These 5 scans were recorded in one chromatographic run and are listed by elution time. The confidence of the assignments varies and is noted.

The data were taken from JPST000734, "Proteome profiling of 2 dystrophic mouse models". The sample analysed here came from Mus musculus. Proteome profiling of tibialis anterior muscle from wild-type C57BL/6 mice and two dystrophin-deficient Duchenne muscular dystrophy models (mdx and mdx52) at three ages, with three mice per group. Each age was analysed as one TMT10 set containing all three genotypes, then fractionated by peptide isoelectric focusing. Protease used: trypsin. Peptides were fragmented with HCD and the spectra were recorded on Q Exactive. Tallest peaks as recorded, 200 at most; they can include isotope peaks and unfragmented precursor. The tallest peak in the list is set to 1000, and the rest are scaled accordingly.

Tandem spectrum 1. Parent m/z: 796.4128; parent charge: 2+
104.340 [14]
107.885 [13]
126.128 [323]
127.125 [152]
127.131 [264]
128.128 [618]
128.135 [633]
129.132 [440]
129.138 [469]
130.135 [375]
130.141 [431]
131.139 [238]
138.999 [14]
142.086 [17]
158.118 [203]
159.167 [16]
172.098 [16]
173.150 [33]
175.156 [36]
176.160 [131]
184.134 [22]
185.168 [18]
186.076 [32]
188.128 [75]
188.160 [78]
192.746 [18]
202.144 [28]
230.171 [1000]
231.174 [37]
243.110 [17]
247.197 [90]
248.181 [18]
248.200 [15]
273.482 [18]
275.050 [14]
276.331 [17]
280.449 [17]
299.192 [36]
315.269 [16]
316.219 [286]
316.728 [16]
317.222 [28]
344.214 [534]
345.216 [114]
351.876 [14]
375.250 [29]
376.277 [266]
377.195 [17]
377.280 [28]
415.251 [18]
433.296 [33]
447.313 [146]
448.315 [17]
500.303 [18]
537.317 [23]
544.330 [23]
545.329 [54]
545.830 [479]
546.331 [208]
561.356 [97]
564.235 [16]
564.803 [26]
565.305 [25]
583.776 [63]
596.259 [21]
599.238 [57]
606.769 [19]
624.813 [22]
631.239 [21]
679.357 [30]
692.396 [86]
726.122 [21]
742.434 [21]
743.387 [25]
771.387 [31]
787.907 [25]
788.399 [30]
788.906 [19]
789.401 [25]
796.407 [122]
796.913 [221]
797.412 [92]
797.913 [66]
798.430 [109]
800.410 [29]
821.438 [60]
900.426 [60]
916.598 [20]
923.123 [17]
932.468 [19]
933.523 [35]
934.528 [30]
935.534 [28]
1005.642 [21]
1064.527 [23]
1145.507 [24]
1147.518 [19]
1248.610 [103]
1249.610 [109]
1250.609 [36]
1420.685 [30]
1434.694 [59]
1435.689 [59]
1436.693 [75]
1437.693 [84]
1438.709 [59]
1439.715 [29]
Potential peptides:
- (tmt)-NPSNEEMNAK(tmt)	very strong, 99%
Modified residues: a TMT 6/10/11-plex tag on the N-terminus and a TMT 6/10/11-plex tag on K10
Elemental formula: C60[13C]8H112N16[15N]2O23S
Precursor neutral mass: 1590.811 Da
Cleavage: one end was not made by the enzyme
Stretches of unproven order: P2-S3, N4-E5
Marked peaks: cleaved tag (230.171); reporter ion (128.135); reporter ion (128.128); b1 (344.214); reporter ion (129.138); reporter ion (129.132); reporter ion (130.141); reporter ion (130.135); reporter ion (126.128); a1 (316.219); y1 (376.277); reporter ion (127.131); reporter ion (131.139); precursor²⁺+i (796.913); reporter ion (127.125); y2 (447.313); precursor²⁺ (796.407); b1+i (345.216); y9+i (1249.610); y9 (1248.610); y3 (561.356); precursor²⁺+2i (797.412); y4 (692.396); precursor²⁺+3i (797.913); y5 (821.438); b6 (900.426); cleaved tag+i (231.174); y9+2i (1250.609); b5 (771.387); a1+i (317.222); y1+i (377.280); precursor-NH3²⁺ (787.907); a5 (743.387); b8 (1145.507); y7 (1064.527); y3-NH3 (544.330); y9²⁺ (624.813); y6-H2O (932.468); a3 (500.303); y2+i (448.315)

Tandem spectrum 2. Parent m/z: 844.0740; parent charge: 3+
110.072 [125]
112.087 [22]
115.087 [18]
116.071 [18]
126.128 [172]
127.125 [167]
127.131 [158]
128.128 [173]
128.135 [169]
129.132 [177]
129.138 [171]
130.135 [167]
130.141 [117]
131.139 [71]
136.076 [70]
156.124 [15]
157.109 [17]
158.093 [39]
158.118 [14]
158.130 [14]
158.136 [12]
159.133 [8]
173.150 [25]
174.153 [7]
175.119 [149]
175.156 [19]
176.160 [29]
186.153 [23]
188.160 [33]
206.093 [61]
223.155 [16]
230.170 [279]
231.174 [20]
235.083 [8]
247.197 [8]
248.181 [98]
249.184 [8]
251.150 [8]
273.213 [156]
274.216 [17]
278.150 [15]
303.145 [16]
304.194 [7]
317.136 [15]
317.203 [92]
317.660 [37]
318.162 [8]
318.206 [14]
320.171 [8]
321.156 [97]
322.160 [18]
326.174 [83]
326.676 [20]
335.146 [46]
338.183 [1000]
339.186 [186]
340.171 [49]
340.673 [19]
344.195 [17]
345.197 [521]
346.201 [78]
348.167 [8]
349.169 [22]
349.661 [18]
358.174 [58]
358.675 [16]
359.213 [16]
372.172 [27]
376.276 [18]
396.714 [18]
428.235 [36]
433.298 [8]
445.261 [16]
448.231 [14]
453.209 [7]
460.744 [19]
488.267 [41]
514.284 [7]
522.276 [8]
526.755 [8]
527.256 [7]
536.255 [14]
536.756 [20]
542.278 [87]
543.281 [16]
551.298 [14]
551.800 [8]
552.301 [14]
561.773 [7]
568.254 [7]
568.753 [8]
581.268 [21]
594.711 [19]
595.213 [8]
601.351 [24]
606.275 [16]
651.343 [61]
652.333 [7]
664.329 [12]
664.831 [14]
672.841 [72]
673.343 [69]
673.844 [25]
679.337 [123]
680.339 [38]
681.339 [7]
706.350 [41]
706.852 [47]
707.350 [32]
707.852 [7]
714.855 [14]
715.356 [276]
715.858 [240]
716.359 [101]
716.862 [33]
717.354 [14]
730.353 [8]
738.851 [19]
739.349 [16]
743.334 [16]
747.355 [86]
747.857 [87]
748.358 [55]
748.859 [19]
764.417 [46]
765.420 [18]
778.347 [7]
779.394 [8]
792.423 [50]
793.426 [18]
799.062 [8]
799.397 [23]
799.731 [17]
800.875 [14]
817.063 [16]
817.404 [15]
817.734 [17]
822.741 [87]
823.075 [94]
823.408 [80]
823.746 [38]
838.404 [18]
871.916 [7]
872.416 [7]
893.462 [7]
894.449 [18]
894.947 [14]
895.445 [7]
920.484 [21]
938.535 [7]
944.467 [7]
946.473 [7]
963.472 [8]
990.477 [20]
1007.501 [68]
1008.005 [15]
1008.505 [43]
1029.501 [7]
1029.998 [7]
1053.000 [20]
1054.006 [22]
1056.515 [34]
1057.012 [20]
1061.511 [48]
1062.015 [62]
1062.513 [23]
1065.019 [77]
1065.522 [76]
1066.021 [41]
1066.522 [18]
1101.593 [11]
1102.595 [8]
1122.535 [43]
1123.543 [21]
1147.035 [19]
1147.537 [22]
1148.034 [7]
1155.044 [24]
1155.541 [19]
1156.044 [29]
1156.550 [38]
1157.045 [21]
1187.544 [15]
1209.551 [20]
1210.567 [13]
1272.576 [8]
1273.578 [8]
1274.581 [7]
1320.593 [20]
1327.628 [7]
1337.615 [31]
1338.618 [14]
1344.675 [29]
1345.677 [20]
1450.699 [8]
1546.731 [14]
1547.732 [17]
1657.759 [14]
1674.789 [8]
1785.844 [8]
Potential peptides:
- (tmt)-N(deam)M(ox)NHIQSDNEYK(tmt)QDYR	very strong, 98%
Modified residues: a TMT 6/10/11-plex tag on the N-terminus, deamidation on N1, oxidation on M2 and a TMT 6/10/11-plex tag on K12
Elemental formula: C101[13C]8H166N28[15N]2O37S
Precursor neutral mass: 2529.200 Da
Stretches of unproven order: M2-N3, N9-E10
Marked peaks: y2 (338.183); b1 (345.197); cleaved tag (230.170); y2+i (339.186); reporter ion (129.132); reporter ion (128.128); reporter ion (126.128); reporter ion (129.138); reporter ion (128.135); reporter ion (127.125); reporter ion (130.135); reporter ion (127.131); y1 (175.119); imm H (110.072); b4-CH4SO (679.337); reporter ion (130.141); y2-NH3 (321.156); precursor-CH4SO³⁺+i (823.075); a1 (317.203); b3-CH4SO (542.278); precursor-CH4SO³⁺ (822.741); precursor-CH4SO³⁺+2i (823.408); b1+i (346.201); y8²⁺ (672.841); reporter ion (131.139); imm Y (136.076); y8²⁺+i (673.343); b5-CH4SO (792.423); internal NEYK(tmt) (764.417); b8-CH4SO (1122.535); y1-NH3 (158.093); b4-CH4SO+i (680.339); precursor-CH4SO³⁺+3i (823.746); b2-CH4SO (428.235); y8 (1344.675); b4²⁺ (372.172); y8²⁺+2i (673.844); internal K(tmt)QD (601.351); imm R-NH3 (112.087); b6-CH4SO (920.484); b8-CH4SO+i (1123.543); y4 (581.268); y8+i (1345.677); cleaved tag+i (231.174); y2-NH3+i (322.160); y12²⁺ (894.449); internal NEYK(tmt)+i (765.420); precursor-NH3³⁺ (838.404); b5-CH4SO+i (793.426); y1-H2O (157.109); y10+i (1547.732); internal HI-CO (223.155); b3-CH4SO+i (543.281); b3 (606.275); b4 (743.334); y8-NH3²⁺+i (664.831); y12²⁺+i (894.947); y6²⁺ (551.298); a1+i (318.206); y10 (1546.731); b7²⁺ (536.255); y11-NH3 (1657.759); y8-NH3²⁺ (664.329); y6 (1101.593); internal HI (251.150); y11 (1674.789); y6²⁺+i (551.800); y6+i (1102.595); y2-H2O (320.171); y9²⁺ (730.353); y5 (938.535); y3 (453.209); y12²⁺+2i (895.445); b4-CH4SO+2i (681.339)

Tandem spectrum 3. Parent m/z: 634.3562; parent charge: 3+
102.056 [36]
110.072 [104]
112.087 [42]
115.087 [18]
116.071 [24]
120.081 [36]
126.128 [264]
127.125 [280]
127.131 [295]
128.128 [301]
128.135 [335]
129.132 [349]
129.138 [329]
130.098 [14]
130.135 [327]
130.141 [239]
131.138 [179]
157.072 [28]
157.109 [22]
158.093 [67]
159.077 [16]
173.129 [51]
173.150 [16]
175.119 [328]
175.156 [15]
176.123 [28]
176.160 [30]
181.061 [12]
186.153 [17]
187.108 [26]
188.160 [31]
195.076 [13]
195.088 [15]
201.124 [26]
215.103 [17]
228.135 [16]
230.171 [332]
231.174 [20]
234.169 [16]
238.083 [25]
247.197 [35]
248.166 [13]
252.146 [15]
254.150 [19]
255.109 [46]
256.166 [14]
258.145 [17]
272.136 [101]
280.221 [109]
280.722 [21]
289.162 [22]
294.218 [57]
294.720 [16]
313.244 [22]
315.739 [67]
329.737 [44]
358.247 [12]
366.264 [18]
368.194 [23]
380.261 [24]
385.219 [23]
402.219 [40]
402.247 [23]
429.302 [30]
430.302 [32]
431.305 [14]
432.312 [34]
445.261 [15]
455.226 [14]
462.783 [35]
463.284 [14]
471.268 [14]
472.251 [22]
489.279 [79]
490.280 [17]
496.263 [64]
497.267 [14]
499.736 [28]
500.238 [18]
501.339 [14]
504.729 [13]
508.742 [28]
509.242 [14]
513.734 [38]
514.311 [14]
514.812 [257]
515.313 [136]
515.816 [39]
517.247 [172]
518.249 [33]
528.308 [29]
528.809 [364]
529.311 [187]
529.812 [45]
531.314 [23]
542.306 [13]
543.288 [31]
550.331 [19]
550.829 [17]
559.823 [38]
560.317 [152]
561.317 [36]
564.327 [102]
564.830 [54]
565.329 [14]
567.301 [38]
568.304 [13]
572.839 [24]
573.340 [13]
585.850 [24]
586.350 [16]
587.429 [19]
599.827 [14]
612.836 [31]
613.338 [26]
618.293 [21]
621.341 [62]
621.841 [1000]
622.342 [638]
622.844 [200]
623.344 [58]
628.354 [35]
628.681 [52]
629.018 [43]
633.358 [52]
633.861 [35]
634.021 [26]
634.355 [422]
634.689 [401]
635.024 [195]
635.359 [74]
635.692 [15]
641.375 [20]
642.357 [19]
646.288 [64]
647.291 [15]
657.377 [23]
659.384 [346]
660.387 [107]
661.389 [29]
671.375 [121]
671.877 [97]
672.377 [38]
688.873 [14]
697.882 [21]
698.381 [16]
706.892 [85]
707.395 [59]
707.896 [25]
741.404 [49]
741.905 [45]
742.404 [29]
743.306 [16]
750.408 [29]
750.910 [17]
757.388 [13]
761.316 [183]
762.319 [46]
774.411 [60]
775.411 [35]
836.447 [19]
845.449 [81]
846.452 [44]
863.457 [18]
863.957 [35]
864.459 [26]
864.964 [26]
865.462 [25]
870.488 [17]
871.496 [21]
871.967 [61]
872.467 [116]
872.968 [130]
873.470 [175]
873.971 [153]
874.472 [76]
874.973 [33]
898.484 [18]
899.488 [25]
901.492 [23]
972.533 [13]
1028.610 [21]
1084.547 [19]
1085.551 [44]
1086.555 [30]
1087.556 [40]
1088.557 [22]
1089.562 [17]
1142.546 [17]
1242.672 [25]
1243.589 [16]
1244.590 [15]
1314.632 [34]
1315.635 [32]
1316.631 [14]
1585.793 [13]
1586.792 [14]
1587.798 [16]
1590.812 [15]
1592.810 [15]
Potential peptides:
- (tmt)-K(tmt)ATD(-h2o)AEADVASLNR	moderate, 80%
- (tmt)-K(tmt)ATDAE(-h2o)ADVASLNR	very weak, 10%
The fragments leave the site open.
Precursor neutral mass: 1900.047 Da
Marked peaks for the first candidate: b8²⁺ (621.841); b8²⁺+i (622.342); precursor³⁺ (634.355); precursor³⁺+i (634.689); b6²⁺ (528.809); reporter ion (129.132); y6 (659.384); reporter ion (128.135); cleaved tag (230.171); reporter ion (129.138); y1 (175.119); reporter ion (130.135); reporter ion (128.128); reporter ion (127.131); reporter ion (127.125); reporter ion (126.128); reporter ion (130.141); b8²⁺+2i (622.844); precursor³⁺+2i (635.024); b6²⁺+i (529.311); reporter ion (131.138); y5 (560.317); b9²⁺ (671.375); y6+i (660.387); b7²⁺ (564.327); y2-NH3 (272.136); b9²⁺+i (671.877); b10²⁺ (706.892); y8 (845.449); y4 (489.279); precursor³⁺+3i (635.359); y1-NH3 (158.093); y7 (774.411); b10²⁺+i (707.395); b8²⁺+3i (623.344); b1²⁺ (294.218); b7²⁺+i (564.830); precursor-NH3³⁺ (628.681); internal SL-CO (173.129); b11-H2O²⁺ (741.404); b11-H2O²⁺+i (741.905); b6²⁺+2i (529.812); y8+i (846.452); b2²⁺ (329.737); precursor-NH3³⁺+i (629.018); imm R-NH3 (112.087); b9²⁺+2i (672.377); imm E (102.056); y5+i (561.317); y7+i (775.411); precursor-H2O³⁺ (628.354); y13 (1314.632); y13+i (1315.635); b8-H2O²⁺ (612.836); y5-NH3 (543.288); y6+2i (661.389); b11²⁺ (750.408); b11-H2O²⁺+2i (742.404); y1+i (176.123); b8-H2O²⁺+i (613.338); internal DV-CO (187.108); internal SL (201.124); b10²⁺+2i (707.896); b8 (1242.672); b3²⁺ (380.261); y3 (402.247); y3-NH3 (385.219); y4-NH3 (472.251); y2 (289.162); y1-H2O (157.109); b10-H2O²⁺ (697.882); y6-H2O (641.375); cleaved tag+i (231.174); b1 (587.429); y6-NH3 (642.357); internal DV (215.103); b11²⁺+i (750.910); y4+i (490.280); internal VAS (258.145); y11 (1142.546); b10-H2O²⁺+i (698.381); b1²⁺+i (294.720); y12 (1243.589); internal AS (159.077); internal LN (228.135); y12+i (1244.590); b7²⁺+2i (565.329); y13+2i (1316.631); y4-H2O (471.268); y7-NH3 (757.388); y5-H2O (542.306)

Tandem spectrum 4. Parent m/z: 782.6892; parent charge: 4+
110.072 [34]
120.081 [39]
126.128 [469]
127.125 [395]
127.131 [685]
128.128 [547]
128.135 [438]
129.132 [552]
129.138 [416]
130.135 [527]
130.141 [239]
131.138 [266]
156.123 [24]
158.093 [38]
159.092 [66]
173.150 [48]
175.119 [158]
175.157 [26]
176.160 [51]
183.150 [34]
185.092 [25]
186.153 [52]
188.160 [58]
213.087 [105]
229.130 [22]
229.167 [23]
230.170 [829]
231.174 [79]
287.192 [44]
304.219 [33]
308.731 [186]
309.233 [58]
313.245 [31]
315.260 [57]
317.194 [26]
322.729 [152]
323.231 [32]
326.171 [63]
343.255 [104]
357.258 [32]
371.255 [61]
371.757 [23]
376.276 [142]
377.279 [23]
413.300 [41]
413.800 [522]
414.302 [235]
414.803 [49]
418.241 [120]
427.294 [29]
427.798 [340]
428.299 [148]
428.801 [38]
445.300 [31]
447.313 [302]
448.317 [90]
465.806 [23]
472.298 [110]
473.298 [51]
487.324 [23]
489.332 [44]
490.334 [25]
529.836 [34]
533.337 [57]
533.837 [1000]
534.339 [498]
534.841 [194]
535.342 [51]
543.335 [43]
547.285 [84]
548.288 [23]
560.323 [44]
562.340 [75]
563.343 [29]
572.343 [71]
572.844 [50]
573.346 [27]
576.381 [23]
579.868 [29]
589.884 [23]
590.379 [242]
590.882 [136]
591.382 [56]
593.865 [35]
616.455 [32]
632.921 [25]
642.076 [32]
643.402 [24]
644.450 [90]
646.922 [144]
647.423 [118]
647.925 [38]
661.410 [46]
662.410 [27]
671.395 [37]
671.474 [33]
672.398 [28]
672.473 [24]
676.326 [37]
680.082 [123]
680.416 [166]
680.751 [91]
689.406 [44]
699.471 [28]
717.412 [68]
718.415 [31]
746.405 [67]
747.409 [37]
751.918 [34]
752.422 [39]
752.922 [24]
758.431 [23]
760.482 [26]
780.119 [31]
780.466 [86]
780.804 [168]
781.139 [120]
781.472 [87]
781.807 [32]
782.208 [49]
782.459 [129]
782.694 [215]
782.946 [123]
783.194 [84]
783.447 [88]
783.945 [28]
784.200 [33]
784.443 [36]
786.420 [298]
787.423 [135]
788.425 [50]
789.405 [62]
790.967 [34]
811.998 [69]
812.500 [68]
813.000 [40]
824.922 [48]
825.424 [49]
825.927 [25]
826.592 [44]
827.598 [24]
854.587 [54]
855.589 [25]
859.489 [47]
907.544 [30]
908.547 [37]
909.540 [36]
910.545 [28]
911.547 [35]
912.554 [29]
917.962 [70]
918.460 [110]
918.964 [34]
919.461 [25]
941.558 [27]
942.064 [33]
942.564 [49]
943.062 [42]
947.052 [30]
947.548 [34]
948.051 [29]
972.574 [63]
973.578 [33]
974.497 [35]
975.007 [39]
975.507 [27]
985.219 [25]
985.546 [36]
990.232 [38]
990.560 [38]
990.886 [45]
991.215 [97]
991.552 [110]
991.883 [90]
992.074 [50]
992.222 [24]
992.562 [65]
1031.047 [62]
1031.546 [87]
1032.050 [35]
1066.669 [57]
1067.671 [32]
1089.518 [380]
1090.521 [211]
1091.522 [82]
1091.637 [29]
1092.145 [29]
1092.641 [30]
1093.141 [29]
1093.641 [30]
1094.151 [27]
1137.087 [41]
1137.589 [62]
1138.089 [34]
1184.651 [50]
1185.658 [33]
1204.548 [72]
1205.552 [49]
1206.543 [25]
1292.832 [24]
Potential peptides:
- (tmt)-GK(tmt)PIPDIIWSK(tmt)DGNELEETAAR selected as M+1	very strong, 99%
Modified residues: a TMT 6/10/11-plex tag on the N-terminus, a TMT 6/10/11-plex tag on K2 and a TMT 6/10/11-plex tag on K11
Elemental formula: C131[13C]12H231N32[15N]3O42
Precursor neutral mass: 3126.728 Da (M+1 peak)
Stretches of unproven order: P5-D6, S10-K11, G13-N14
Marked peaks: b6²⁺ (533.837); cleaved tag (230.170); reporter ion (127.131); reporter ion (129.132); reporter ion (128.128); reporter ion (130.135); b6²⁺+i (534.339); reporter ion (126.128); reporter ion (128.135); reporter ion (129.138); reporter ion (127.125); y10 (1089.518); b4²⁺ (427.798); reporter ion (131.138); b7²⁺ (590.379); reporter ion (130.141); y10+i (1090.521); b6²⁺+2i (534.841); b12³⁺+i (680.416); y1 (175.119); b2²⁺ (322.729); b4²⁺+i (428.299); b8²⁺ (646.922); b7²⁺+i (590.882); b12³⁺ (680.082); y4 (418.241); b8²⁺+i (647.423); y8 (918.460); internal PD (213.087); b12³⁺+2i (680.751); b2 (644.450); y16²⁺+i (1031.546); y5 (547.285); y10+2i (1091.522); cleaved tag+i (231.174); y11 (1204.548); y14²⁺ (917.962); internal WSK(tmt)D (746.405); imm W (159.092); internal IPD (326.171); y7 (789.405); y16²⁺ (1031.047); y18²⁺+i (1137.589); b3²⁺ (371.255); b6 (1066.669); b7²⁺+2i (591.382); b4 (854.587); b6²⁺+3i (535.342); y13²⁺+i (825.424); y11+i (1205.552); y13²⁺ (824.922); internal SK(tmt)D (560.323); a4 (826.592); b1 (287.192); y18²⁺ (1137.087); y15²⁺+i (975.007); b8²⁺+2i (647.925); y1-NH3 (158.093); b4²⁺+2i (428.801); y6 (676.326); internal WSK(tmt)D+i (747.409); y15²⁺ (974.497); y16²⁺+2i (1032.050); y18²⁺+2i (1138.089); a2 (616.455); b6+i (1067.671); b2²⁺+i (323.231); b15³⁺ (780.119); internal SK(tmt) (445.300); y15²⁺+2i (975.507); y3 (317.194); y13²⁺+2i (825.927); b4+i (855.589); y8+i (919.461); internal PD-CO (185.092); a4+i (827.598); b8 (1292.832); y5+i (548.288); b3²⁺+i (371.757); y2-NH3 (229.130)

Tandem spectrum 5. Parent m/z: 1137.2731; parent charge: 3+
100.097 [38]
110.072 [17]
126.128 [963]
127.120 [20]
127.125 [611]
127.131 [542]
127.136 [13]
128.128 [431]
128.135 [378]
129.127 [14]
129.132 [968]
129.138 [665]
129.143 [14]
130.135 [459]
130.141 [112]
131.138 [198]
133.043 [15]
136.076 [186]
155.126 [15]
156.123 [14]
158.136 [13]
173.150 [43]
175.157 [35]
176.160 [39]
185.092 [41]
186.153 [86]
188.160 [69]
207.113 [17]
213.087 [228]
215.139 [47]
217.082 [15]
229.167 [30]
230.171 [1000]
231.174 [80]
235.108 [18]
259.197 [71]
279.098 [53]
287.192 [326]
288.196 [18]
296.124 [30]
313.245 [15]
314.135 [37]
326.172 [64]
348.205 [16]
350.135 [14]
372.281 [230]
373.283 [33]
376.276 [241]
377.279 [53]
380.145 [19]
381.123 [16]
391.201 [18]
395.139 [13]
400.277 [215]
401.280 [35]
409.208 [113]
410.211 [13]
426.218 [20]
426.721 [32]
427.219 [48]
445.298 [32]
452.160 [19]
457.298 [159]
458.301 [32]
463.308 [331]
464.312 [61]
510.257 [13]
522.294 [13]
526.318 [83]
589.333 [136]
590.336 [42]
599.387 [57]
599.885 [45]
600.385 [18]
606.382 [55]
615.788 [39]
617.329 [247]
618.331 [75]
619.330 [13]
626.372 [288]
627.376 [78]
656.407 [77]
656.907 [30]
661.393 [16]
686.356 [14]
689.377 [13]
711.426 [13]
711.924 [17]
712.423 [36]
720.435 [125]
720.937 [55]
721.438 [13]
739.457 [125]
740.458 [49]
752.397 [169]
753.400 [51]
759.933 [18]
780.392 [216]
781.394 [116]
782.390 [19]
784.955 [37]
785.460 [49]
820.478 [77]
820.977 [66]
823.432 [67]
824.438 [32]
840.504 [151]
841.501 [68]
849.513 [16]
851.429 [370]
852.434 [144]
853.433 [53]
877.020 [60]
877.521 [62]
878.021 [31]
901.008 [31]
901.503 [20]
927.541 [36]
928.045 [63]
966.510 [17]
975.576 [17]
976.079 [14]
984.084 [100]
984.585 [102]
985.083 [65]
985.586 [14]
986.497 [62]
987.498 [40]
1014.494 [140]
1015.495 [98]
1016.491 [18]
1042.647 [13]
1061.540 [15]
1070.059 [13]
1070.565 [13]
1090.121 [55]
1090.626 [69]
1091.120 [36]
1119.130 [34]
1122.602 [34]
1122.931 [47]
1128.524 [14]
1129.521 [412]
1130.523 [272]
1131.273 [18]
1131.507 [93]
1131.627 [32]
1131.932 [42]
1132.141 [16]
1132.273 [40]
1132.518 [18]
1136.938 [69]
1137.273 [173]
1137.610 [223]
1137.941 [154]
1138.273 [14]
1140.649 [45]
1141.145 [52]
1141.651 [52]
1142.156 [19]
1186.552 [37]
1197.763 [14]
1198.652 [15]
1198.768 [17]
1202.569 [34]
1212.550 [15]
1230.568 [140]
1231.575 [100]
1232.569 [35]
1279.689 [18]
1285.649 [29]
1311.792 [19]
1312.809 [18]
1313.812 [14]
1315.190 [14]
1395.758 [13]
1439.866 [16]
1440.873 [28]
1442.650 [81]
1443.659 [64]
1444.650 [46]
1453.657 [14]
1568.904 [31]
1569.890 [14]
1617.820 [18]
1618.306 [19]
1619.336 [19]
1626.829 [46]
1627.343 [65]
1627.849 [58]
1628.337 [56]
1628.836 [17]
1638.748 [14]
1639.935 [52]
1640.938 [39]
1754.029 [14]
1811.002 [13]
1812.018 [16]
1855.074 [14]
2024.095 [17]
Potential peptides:
- (tmt)-GIGC(cam)YAYDTPDLTLAEQNK(tmt)TLYSK(tmt) selected as M+1	very strong, 99%
Modified residues: a TMT 6/10/11-plex tag on the N-terminus, carbamidomethylation on C4, a TMT 6/10/11-plex tag on K19 and a TMT 6/10/11-plex tag on K24
Elemental formula: C144[13C]12H245N32[15N]3O47S
Precursor neutral mass: 3408.797 Da (M+1 peak)
Stretches of unproven order: P10-D11
Marked peaks: cleaved tag (230.171); reporter ion (129.132); reporter ion (126.128); reporter ion (129.138); reporter ion (127.125); reporter ion (127.131); reporter ion (130.135); reporter ion (128.128); b8 (1129.521); reporter ion (128.135); b6 (851.429); y2 (463.308); b1 (287.192); y3 (626.372); b8+i (1130.523); b4 (617.329); y1 (376.276); a2 (372.281); internal PD (213.087); precursor³⁺+2i (1137.610); b5 (780.392); b2 (400.277); reporter ion (131.138); imm Y (136.076); precursor³⁺+i (1137.273); a5 (752.397); b3 (457.298); precursor³⁺+3i (1137.941); y5 (840.504); b6+i (852.434); b7 (1014.494); b9 (1230.568); a4 (589.333); y8²⁺ (720.435); y4 (739.457); b5+i (781.394); reporter ion (130.141); y13²⁺+i (984.585); b9+i (1231.575); y13²⁺ (984.084); b7+i (1015.495); b11 (1442.650); cleaved tag+i (231.174); y3+i (627.376); y10²⁺ (820.478); y7²⁺ (656.407); b4+i (618.331); a1 (259.197); precursor³⁺ (1136.938); y15²⁺+i (1090.626); y5+i (841.501); a6 (823.432); y10²⁺+i (820.977); y13²⁺+2i (985.083); internal PDL (326.172); b11+i (1443.659); y12²⁺+i (928.045); a7 (986.497); y11²⁺+i (877.521); y2+i (464.312); y11²⁺ (877.020); y6²⁺ (599.387); y8²⁺+i (720.937); y15²⁺ (1090.121); y1+i (377.279); internal YD (279.098); b6+2i (853.433); y16²⁺+i (1141.145); y16²⁺+2i (1141.651); y10 (1639.935); a5+i (753.400); y4+i (740.458); y9²⁺+i (785.460); internal TPDL (427.219); internal LT (215.139); b11+2i (1444.650); y16²⁺ (1140.649); y6²⁺+i (599.885); a4+i (590.336); internal PD-CO (185.092); a7+i (987.498); y10+i (1640.938); internal DTP (314.135); y9²⁺ (784.955); y8-NH3²⁺+i (712.423); y12²⁺ (927.541); y15²⁺+2i (1091.120); b9+2i (1232.569); b2+i (401.280); a9 (1202.569); a2+i (373.283); y2-H2O (445.298); b3+i (458.301); a6+i (824.438); y11²⁺+2i (878.021); y9 (1568.904); internal DTP-H2O (296.124); y7²⁺+i (656.907); y8+i (1440.873); reporter ion (127.120); internal YDT (380.145); y16²⁺+3i (1142.156); internal GC(cam)YA (452.160); b1+i (288.196); b7+2i (1016.491); y18²⁺ (1279.689); y6²⁺+2i (600.385); precursor-NH3³⁺ (1131.273); internal YA (235.108); y6+i (1198.768); internal YA-CO (207.113); y8-NH3²⁺ (711.924); y13-NH3²⁺ (975.576); y8 (1439.866); internal GC(cam)Y (381.123); imm C(cam) (133.043); internal DT (217.082); b9-H2O (1212.550); reporter ion (129.143); internal AYD (350.135); y6 (1197.763); y13²⁺+3i (985.586); reporter ion (129.127); y13-NH3²⁺+i (976.079); y8-H2O²⁺ (711.426); reporter ion (127.136); y8²⁺+2i (721.438); b4+2i (619.330); internal C(cam)YA (395.139)